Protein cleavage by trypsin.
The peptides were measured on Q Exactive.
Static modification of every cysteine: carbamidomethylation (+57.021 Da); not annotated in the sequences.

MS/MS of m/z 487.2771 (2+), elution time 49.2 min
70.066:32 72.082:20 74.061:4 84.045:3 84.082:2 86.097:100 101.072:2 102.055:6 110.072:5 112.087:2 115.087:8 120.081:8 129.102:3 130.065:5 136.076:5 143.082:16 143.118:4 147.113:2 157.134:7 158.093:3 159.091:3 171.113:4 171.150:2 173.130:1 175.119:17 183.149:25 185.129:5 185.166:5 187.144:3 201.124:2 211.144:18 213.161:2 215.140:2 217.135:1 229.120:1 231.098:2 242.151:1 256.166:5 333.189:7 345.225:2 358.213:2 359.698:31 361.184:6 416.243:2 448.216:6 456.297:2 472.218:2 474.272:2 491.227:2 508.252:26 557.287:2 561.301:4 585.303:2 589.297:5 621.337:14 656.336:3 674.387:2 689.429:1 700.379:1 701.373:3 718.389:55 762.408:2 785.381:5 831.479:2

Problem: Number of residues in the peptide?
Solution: A total of 9 residues.

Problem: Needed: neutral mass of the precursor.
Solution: Multiplying (m/z − 1.00728) by 2 gives a neutral mass of 972.540 Da.

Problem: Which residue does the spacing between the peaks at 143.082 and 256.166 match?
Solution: The gap equals 113.084 and corresponds to leucine or isoleucine (L/I), which has a residue mass of 113.084.

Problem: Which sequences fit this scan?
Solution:
  AALPLFGER | confident

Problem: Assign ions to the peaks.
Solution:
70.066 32 immonium P
72.082 20 ?
74.061 4 ?
84.045 3 immonium E-18
84.082 2 ?
86.097 100 immonium L/I
101.072 2 ?
102.055 6 immonium E
110.072 5 ?
112.087 2 immonium R-17
115.087 8 a2
120.081 8 immonium F
129.102 3 ?
130.065 5 ?
136.076 5 ?
143.082 16 b2
143.118 4 ?
147.113 2 ?
157.134 7 int. AL-28
158.093 3 y1-17
159.091 3 ?
171.113 4 ?
171.150 2 ?
173.130 1 ?
175.119 17 y1
183.149 25 int. LP-28
185.129 5 int. AL
185.166 5 ?
187.144 3 ?
201.124 2 ?
211.144 18 int. LP
213.161 2 ?
215.140 2 ?
217.135 1 ?
229.120 1 ?
231.098 2 ?
242.151 1 ?
256.166 5 b3
333.189 7 ?
345.225 2 ?
358.213 2 int. PLF
359.698 31 y6^2
361.184 6 y3
416.243 2 y7^2
448.216 6 ?
456.297 2 ?
472.218 2 ?
474.272 2 ?
491.227 2 y4-17
508.252 26 y4
557.287 2 ?
561.301 4 ?
585.303 2 ?
589.297 5 ?
621.337 14 y5
656.336 3 ?
674.387 2 ?
689.429 1 ?
700.379 1 y6-18
701.373 3 ?
718.389 55 y6
762.408 2 ?
785.381 5 ?
831.479 2 y7
Likely interfering peptide: DRAELAELLDTGR, charge 3, m/z 486.92; its peaks: 333.189 (y3); 448.216 (y4); 472.218 (b4); 561.301 (y5); 585.303 (b5); 656.336 (b6); 674.387 (y6); 785.381 (b7)